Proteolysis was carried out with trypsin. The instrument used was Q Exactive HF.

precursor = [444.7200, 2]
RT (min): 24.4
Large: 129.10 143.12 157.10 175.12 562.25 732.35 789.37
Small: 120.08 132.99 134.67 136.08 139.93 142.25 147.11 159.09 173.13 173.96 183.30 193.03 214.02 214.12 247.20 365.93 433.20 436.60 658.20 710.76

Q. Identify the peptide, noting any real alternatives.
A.
* VGGLEEER | high, 90%

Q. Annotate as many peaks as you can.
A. 175.12 y1+; 433.20 y3+; 562.25 y4+; 732.35 y6+; 789.37 y7+; 157.10 b2+; 214.12 b3+; 129.10 a2+

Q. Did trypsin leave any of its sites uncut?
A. Zero missed sites.